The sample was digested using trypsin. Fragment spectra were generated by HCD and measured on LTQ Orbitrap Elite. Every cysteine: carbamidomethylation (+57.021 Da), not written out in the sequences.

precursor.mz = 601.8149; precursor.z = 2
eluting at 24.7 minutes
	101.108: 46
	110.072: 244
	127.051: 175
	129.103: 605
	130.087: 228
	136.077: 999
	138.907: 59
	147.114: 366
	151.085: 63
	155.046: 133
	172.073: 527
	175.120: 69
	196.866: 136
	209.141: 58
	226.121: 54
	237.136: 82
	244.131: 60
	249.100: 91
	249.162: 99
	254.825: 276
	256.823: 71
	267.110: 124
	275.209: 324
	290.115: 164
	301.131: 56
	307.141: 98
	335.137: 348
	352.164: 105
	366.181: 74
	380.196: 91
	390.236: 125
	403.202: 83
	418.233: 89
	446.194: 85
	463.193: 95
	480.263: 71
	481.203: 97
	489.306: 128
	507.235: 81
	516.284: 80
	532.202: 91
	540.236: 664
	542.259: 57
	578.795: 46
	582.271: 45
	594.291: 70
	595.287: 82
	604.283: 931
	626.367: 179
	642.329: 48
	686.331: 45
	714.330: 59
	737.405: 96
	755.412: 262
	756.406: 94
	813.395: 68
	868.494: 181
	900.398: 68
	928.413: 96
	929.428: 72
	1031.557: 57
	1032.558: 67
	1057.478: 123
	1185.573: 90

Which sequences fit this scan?
GNYIEHVDKK [near certain]

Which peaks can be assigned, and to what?
136.077 is imm(Y), 129.103 is y1-H2O, 172.073 is b2, 147.114 is y1, 335.137 is b3, 275.209 is y2, 755.412 is y6, 110.072 is imm(H), 130.087 is y1-NH3, 868.494 is y7, 626.367 is y5, 155.046 is b2-NH3, 489.306 is y4, 390.236 is y3, 267.110 is EH internal, 352.164 is HVD internal, 307.141 is a3, 481.203 is EHVD internal, 928.413 is b8, 737.405 is y6-H2O, 249.100 is EH-H2O internal, 380.196 is IEH internal, 237.136 is HV internal, 516.284 is y8²⁺, 366.181 is EHV internal, 813.395 is b7, 1032.558 is y8+i, 244.131 is DK internal, 714.330 is b6, 209.141 is HV-CO internal, 1031.557 is y8, 101.108 is imm(K), 686.331 is a6

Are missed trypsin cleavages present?
The number of missed sites is 1: after K9.

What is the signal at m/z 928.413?
What appears at m/z 928.413 is b8, namely the first 8 residues (GNYIEHVD), charge 1+.

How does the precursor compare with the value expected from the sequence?
A theoretical m/z of 601.8118 puts the error at +5.1 ppm.